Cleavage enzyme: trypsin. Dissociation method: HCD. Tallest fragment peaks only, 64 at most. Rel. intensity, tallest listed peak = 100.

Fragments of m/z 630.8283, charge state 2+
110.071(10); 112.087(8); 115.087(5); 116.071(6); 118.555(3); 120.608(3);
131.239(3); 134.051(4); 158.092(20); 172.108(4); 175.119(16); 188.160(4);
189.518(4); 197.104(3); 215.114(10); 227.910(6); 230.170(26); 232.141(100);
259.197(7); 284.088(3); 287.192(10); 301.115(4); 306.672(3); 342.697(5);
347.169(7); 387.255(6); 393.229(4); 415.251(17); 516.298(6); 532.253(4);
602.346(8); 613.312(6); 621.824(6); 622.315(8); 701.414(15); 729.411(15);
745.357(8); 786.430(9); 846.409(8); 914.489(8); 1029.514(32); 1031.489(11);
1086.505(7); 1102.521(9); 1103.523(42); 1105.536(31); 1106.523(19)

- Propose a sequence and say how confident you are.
  #1 (+229.16)-GQTNVGQDGR	firm, 99%

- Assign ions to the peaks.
  immonium R-NH3 = 112.087, y1-NH3+ = 158.092, y1+ = 175.119, y2-NH3+ = 215.114, intact tag = 230.170, y2+ = 232.141, a1+ = 259.197, b1+ = 287.192, int(GQD) = 301.115, y3+ = 347.169, a2+ = 387.255, b2+ = 415.251, b3+ = 516.298, y5+ = 532.253, b4-NH3+ = 613.312, prec-H2O++ = 621.824, prec-NH3++ = 622.315, a5+ = 701.414, b5+ = 729.411, y7+ = 745.357, b6+ = 786.430, y8+ = 846.409, b7+ = 914.489, b8+ = 1029.514

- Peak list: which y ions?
  y1, y2, y3, y5, y7 and y8.

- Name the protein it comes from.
  Vacuolar protein sorting-associated protein 53 homolog (VPS53, Q5VIR6), residues 85 to 94.

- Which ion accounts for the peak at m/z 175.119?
  The peak at m/z 175.119 comes from y1+, that is, the last residue (R), charge 1+.